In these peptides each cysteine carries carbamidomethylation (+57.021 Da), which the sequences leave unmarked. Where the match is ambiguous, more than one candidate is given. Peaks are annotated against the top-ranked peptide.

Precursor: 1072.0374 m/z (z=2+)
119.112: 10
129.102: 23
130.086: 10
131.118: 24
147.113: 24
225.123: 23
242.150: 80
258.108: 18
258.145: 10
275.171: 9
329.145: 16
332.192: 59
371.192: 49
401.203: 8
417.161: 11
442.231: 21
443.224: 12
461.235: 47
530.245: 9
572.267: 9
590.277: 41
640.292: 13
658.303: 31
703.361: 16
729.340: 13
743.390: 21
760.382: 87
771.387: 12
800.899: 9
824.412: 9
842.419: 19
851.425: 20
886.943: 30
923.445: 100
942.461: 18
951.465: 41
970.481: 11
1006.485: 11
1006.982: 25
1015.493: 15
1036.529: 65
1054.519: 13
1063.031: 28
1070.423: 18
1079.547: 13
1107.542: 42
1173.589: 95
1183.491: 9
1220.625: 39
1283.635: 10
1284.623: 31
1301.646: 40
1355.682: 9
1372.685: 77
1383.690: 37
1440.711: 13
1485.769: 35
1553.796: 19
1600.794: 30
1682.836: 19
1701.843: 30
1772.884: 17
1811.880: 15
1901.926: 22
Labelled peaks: 923.445 (y8), 1173.589 (y10), 760.382 (y7), 242.150 (b2), 1372.685 (y12), 1036.529 (y9), 332.192 (y3), 371.192 (b3), 461.235 (y4), 1107.542 (b10), 590.277 (y5), 951.465 (y17^2+), 1301.646 (y11), 1220.625 (b11), 1383.690 (b12), 1485.769 (y13), 1284.623 (y11-NH3), 658.303 (b6), 1701.843 (y15), 1600.794 (y14), 886.943 (y16^2+), 1063.031 (precursor-H2O^2+), 1006.982 (y18-NH3^2+), 147.113 (y1), 129.102 (y1-H2O), 225.123 (b2-NH3), 1901.926 (y17), 743.390 (y13^2+), 442.231 (b4), 851.425 (y15^2+), 842.419 (b8), 1553.796 (b14), 1682.836 (b15), 942.461 (y17-H2O^2+), 258.108 (internal QE), 1772.884 (y16), 703.361 (y6), 329.145 (internal QEA), 1811.880 (b16), 1015.493 (y18^2+), 1079.547 (a10), 640.292 (b6-H2O), 1440.711 (b13), 443.224 (y4-H2O), 771.387 (b7), 417.161 (internal EATD), 970.481 (b9), 1006.485 (y18-H2O^2+), 258.145 (y2-NH3), 1283.635 (y11-H2O), 130.086 (y1-NH3), 275.171 (y2), 824.412 (b8-H2O), 800.899 (y14^2+), 572.267 (y5-H2O), 401.203 (internal ATDL)
Candidate sequences:
#1 IQEATDLAQHLYGLEEGQK, firm, 99%
Modified residues: none | Calculated mass: 2142.0593 Da | Matched intensity: 94% | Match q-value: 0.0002 | Organism: Homo sapiens

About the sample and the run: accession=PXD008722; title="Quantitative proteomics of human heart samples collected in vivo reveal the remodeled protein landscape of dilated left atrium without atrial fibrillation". Species sampled: Homo sapiens. Recorded for this sample: material: right atrium biopsy; clinical group: mitral valve regurgitation; fraction: 1. Peptides were produced with trypsin as the protease. Note that the data were acquired on Q Exactive with HCD fragmentation.